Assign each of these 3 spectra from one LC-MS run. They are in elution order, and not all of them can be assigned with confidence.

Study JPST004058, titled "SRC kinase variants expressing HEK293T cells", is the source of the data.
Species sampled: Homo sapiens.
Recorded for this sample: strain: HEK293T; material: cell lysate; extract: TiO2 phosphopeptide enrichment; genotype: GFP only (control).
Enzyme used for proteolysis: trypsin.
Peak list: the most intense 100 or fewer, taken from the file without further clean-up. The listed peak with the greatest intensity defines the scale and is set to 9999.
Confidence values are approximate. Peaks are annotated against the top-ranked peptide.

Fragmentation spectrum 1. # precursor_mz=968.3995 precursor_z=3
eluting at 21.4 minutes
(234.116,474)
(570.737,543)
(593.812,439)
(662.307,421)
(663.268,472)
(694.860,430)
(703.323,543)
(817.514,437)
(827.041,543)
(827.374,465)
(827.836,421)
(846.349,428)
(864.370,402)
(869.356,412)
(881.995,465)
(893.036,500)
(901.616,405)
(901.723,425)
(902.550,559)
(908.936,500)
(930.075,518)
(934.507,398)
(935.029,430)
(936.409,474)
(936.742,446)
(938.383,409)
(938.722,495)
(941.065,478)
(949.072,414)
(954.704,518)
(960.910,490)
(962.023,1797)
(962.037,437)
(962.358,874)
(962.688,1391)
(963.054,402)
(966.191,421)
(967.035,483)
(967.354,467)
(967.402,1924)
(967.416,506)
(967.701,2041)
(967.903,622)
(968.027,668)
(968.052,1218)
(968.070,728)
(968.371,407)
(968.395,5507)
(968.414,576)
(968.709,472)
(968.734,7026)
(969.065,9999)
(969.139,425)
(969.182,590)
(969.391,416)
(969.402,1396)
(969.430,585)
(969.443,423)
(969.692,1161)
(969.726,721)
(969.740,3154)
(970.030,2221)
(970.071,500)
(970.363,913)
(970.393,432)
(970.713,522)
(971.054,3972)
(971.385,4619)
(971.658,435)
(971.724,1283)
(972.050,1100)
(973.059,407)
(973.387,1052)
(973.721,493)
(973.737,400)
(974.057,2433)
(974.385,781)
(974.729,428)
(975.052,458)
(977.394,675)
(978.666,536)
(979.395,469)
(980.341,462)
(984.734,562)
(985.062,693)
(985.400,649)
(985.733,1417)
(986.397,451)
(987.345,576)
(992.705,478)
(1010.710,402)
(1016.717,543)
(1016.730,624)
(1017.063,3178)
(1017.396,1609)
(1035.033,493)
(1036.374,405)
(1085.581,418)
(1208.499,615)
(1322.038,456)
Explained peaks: 663.268 y13^2+, 703.323 y7, 827.836 y16^2+, 968.395 parent^3+, 968.734 parent^3+ iso1, 969.065 parent^3+ iso2, 1322.038 y26^2+
Potential peptides:
#1 MEIDESNAGSSKEEAGETS[+79.9663]PADESGAPK 0.70
#2 MEIDESNAGSSKEEAGET[+79.9663]SPADESGAPK 0.15
Too few site-determining ions to place the modification firmly.
Observed mass: 2902.177 Da

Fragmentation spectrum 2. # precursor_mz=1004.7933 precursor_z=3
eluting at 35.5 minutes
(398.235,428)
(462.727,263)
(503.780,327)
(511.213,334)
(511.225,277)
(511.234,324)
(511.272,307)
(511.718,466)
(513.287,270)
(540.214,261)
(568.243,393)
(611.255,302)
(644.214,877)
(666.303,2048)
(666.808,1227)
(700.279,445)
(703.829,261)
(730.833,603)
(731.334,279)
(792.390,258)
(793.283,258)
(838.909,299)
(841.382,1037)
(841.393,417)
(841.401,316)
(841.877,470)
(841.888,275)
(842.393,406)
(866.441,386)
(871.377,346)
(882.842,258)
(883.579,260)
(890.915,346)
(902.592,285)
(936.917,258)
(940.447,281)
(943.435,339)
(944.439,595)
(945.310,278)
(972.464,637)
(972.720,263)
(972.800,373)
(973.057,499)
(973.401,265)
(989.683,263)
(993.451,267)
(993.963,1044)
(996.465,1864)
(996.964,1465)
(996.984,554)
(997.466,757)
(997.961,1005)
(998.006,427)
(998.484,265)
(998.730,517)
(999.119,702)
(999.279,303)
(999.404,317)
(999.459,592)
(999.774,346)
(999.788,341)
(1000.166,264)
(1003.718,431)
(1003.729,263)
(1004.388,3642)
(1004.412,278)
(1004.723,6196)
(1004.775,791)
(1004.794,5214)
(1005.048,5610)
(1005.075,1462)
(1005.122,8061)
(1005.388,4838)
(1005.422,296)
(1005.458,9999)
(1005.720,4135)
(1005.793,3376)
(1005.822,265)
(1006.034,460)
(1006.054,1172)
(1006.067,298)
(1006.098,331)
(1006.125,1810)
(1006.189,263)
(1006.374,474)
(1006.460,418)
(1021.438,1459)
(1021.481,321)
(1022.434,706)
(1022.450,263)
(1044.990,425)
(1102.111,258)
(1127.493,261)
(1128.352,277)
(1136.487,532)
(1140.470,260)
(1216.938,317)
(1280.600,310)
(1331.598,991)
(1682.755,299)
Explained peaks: 511.225 y9^2+, 540.214 y4, 568.243 y10^2+, 611.255 y5, 644.214 b6, 666.303 y12^2+, 666.808 y12^2+ iso1, 703.829 b14-H2O^2+, 730.833 y13^2+, 731.334 y13^2+ iso1, 792.390 b16-H3PO4^2+, 841.382 b16^2+, 841.877 b16^2+ iso1, 943.435 y17^2+, 993.963 y18^2+, 996.465 b19^2+, 996.964 b19^2+ iso1, 997.466 b19^2+ iso2, 997.961 b19^2+ iso3, 999.119 parent-NH3^3+, 999.459 parent-NH3^3+ iso1, 999.788 parent-NH3^3+ iso2, 1004.794 parent^3+, 1005.122 parent^3+ iso1, 1005.458 parent^3+ iso2, 1005.793 parent^3+ iso3, 1021.438 y9, 1022.434 y9 iso1, 1022.450 y9 iso1, 1044.990 b20^2+, 1127.493 b11, 1331.598 y12
Potential peptides:
#1 HGGS[+79.9663]PQPLATTPLSQEPVNPPSEAS[+79.9663]PTR 0.70
#2 HGGS[+79.9663]PQPLATTPLSQEPVNPPSEASPT[+79.9663]R 0.20
Too few site-determining ions to place the modification firmly.
Observed mass: 3011.358 Da

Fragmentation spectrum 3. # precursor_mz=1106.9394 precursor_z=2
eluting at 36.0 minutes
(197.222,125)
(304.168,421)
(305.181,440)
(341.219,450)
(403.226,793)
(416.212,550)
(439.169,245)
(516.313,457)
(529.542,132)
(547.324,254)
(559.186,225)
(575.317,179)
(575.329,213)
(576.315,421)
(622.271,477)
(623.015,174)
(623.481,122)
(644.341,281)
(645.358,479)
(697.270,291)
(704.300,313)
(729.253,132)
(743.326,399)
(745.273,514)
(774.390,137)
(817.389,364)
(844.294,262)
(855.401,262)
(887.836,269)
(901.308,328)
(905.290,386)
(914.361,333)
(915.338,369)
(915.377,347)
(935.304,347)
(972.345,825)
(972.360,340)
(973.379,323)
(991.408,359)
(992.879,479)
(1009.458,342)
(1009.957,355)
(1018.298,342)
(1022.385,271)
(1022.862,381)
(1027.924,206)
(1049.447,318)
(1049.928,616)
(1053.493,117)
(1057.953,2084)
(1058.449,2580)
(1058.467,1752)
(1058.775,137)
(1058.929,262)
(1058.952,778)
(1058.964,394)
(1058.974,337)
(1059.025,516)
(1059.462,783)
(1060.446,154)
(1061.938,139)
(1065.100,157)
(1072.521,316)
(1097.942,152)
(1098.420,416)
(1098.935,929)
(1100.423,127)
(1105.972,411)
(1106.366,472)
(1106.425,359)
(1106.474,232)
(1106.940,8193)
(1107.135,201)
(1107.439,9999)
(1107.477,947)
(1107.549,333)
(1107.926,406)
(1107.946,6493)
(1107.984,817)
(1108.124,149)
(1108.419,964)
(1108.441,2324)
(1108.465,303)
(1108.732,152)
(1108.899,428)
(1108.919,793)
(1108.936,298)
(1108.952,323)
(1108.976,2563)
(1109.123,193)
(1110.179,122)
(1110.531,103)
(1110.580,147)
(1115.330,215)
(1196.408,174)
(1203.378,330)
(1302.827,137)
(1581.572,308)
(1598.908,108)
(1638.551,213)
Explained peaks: 341.219 b4, 403.226 y3, 516.313 y4, 547.324 a6, 575.317 b6, 644.341 b7-H3PO4, 645.358 y5, 774.390 y6, 887.836 y15-H3PO4^2+, 901.308 y14^2+, 914.361 b9, 972.345 y16^2+, 1057.953 parent-H3PO4^2+, 1058.449 parent-H3PO4^2+ iso1, 1097.942 parent-H2O^2+, 1098.420 parent-NH3^2+, 1106.940 parent^2+, 1107.439 parent^2+ iso1, 1638.551 y13
Potential peptides:
#1 GLVAAYS[+79.9663]GDS[+79.9663]DNEEELVER 0.99
Theoretical neutral mass: 2211.8610 Da
Observed mass: 2211.864 Da